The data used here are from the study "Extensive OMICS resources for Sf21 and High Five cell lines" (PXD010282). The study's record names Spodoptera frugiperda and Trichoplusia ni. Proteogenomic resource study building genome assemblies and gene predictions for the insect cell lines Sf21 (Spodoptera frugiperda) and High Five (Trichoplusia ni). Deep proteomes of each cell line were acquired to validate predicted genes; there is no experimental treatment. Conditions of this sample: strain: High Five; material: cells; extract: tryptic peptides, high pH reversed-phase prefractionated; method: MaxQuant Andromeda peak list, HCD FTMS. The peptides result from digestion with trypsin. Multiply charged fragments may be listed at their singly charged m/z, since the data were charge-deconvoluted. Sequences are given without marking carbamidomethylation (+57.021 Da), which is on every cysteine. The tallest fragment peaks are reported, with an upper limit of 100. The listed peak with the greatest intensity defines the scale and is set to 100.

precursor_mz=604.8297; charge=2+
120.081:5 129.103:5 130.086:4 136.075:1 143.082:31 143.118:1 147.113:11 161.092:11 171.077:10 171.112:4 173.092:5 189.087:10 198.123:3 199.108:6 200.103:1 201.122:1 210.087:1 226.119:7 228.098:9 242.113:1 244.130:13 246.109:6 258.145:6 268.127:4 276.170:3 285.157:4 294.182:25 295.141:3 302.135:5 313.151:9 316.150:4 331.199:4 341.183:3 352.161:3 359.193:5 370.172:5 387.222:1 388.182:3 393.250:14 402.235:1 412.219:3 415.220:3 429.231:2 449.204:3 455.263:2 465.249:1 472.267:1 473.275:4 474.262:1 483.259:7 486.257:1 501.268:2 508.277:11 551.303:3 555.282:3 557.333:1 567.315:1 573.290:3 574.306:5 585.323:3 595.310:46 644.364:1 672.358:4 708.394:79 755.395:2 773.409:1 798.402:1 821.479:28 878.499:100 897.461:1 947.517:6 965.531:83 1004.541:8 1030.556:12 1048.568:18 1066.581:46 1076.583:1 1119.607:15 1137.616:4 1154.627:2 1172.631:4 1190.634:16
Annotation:
147.113: y1+
294.182: y2+
393.250: y3+
508.277: y4+
595.310: y5+
708.394: y6+
821.479: y7+
878.499: y8+
965.531: y9+
1066.581: y10+
1137.616: y11+
143.082: b2+
244.130: b3+
388.182: b5+
501.268: b6+
129.103: y1-H2O+
130.086: y1-NH3+
276.170: y2-H2O+
402.235: y7-H2O++
947.517: y9-H2O+
474.262: y9-H2O++
1048.568: y10-H2O+
1119.607: y11-H2O+
226.119: b3-H2O+
313.151: b4-H2O+
370.172: b5-H2O+
483.259: b6-H2O+
798.402: b9-H2O+
897.461: b10-H2O+
473.275: a6+
143.118: int. GL-CO
161.092: int. TS-CO
171.077: int. TS-H2O
171.112: int. GL
173.092: int. AT
189.087: int. TS
201.122: int. LS
228.098: int. TSG-H2O
246.109: int. TSG
258.145: int. SGL
302.135: int. SDV
316.150: int. LSD
359.193: int. TSGL
415.220: int. LSDV
449.204: int. SDVF
120.081: imm F
Match: AATSGLLSDVFK
Confidence: 99%
Modifications: none | Elemental formula: C54H89N13O18 | Backbone bonds with an ion: 11 of 11 | From protein: Antichymotrypsin-1-like isoform X6 (LOC113502733, A0A7E5WHV3) | Protein's organism: Trichoplusia ni | Precursor neutral mass: 1207.645 Da